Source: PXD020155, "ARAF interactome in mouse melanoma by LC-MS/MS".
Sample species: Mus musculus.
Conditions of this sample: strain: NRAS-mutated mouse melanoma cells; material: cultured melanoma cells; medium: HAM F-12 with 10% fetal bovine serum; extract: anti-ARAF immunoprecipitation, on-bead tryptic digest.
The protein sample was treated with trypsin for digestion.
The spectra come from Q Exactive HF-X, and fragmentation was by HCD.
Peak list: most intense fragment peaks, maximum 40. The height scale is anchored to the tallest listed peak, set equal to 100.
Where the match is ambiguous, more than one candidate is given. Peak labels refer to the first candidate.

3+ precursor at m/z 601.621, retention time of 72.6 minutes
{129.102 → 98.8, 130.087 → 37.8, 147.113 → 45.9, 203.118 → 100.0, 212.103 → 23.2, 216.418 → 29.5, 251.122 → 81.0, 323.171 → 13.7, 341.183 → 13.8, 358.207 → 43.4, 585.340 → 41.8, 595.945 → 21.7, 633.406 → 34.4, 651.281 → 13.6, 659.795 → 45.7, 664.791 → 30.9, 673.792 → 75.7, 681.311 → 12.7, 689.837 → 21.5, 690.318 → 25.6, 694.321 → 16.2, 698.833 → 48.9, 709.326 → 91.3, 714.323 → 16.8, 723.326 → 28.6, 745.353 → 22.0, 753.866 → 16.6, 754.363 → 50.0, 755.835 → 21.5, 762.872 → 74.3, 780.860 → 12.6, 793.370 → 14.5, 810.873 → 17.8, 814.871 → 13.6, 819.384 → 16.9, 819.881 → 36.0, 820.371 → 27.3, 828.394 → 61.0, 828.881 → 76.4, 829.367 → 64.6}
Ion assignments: 147.11: y1, 358.21: y3, 698.83: y13^2, 762.87: y14^2, 828.39: y15^2, 754.36: b6, 129.10: y1-18, 130.09: y1-17, 341.18: y3-17, 689.84: y13-18^2, 690.32: y13-17^2, 753.87: y14-18^2, 819.38: y15-18^2, 819.88: y15-17^2, 251.12: a2, 595.95: p-17^3
Peptide call: FMQTFVLAPEGSVPNK plus a calcium ion in place of two protons (+37.947 Da), site not determined
ID confidence: tentative, 40%